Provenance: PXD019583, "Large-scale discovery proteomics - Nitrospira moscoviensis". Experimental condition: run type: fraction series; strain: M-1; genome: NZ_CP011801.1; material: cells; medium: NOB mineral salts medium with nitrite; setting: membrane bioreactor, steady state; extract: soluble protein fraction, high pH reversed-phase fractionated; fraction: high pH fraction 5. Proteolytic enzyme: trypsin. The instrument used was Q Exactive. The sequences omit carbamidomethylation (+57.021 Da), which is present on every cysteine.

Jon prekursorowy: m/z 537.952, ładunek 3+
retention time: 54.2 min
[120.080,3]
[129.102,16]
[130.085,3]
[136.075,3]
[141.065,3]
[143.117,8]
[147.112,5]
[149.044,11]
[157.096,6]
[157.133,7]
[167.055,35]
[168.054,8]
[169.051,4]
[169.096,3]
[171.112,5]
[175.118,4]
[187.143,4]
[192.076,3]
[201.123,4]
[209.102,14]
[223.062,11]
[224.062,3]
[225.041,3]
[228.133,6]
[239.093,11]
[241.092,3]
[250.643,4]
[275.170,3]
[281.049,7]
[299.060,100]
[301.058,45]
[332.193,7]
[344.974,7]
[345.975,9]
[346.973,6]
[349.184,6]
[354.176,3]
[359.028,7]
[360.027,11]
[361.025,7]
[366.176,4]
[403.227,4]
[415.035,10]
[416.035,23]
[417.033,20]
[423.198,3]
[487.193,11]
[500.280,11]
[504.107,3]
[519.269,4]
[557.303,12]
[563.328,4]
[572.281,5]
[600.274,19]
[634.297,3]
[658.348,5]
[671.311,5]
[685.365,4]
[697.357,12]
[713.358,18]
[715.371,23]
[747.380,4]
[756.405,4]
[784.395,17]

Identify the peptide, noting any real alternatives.
AHYDLLAIGTGPAGQK
Match confidence: 0.99

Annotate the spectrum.
147.112 y1
275.170 y2
332.193 y3
403.227 y4
500.280 y5
250.643 y5++
557.303 y6
658.348 y7
715.371 y8
563.328 y12++
209.102 b2
487.193 b4
600.274 b5
713.358 b6
784.395 b7
129.102 y1-H2O
130.085 y1-NH3
697.357 y8-H2O
349.184 y8-H2O++
519.269 b10-H2O++
572.281 a5
685.365 a6
756.405 a7
354.176 PAGQ internal
136.075 Y immonium

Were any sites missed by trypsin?
Zero missed sites.

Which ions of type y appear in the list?
y1, y2, y3, y4, y5, y6, y7, y8 and y12.

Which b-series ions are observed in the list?
b2, b4, b5, b6 and b7.

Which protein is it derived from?
Soluble pyridine nucleotide transhydrogenase (sthA, A0A0K2G993), residues 2 to 17.